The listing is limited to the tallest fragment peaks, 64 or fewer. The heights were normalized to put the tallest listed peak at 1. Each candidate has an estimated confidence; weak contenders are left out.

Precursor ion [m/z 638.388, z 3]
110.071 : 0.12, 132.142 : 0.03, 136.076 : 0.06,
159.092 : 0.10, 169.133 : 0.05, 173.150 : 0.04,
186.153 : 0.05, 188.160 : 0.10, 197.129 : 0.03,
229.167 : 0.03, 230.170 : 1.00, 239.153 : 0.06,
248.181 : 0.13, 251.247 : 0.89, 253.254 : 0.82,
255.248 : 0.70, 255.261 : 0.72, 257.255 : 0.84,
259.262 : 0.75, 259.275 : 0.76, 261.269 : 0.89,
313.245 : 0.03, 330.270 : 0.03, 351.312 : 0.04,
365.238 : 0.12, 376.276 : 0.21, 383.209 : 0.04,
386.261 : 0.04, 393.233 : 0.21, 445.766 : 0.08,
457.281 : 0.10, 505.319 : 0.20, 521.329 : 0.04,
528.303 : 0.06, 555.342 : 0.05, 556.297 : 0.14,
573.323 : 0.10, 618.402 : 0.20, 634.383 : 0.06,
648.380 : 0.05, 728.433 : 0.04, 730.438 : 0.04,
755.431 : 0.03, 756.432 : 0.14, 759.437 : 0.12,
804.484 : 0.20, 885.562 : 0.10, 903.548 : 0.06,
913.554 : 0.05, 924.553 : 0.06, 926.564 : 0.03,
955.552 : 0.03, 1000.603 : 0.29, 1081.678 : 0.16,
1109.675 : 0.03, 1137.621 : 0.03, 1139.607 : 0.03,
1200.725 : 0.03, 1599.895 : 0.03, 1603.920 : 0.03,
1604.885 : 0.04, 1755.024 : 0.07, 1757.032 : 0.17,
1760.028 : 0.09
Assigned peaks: 230.170 cleaved tag | 1000.603 y6 | 376.276 y1 | 393.233 b1 | 618.402 y3 | 505.319 y2 | 804.484 y4 | 1081.678 a5 | 556.297 b2 | 365.238 a1 | 159.092 imm W | 885.562 a3 | 457.281 b3^2+ | 903.548 y5 | 136.076 imm Y | 528.303 a2 | 555.342 b5^2+ | 648.380 b6^2+ | 913.554 b3 | 1109.675 b5
Match: (tmt)-YYK(tmt)PVWLEK(tmt)
Probability: 0.99
PTMs: a TMT 6/10/11-plex tag on the N-terminus, a TMT 6/10/11-plex tag on K3 and a TMT 6/10/11-plex tag on K9; Molecular formula: C86[13C]12H148N15[15N]3O20; Monoisotopic mass: 1912.1431 Da; Backbone bonds with an ion: 8 of 8; Protein: Cytochrome b561 domain-containing protein (MGAL_10B061520, A0A8B6H1S3)

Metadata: Organism of origin: Mytilus galloprovincialis. Sample details: material: oocytes; multiplexed conditions: seawater control, DMSO 1.5 M, ethylene glycol 1.5 M, each cryoprotectant with flash freezing or monitored slow freezing; fraction: 8. Proteins were cut into peptides with trypsin. Acquisition was done on LTQ Orbitrap Elite.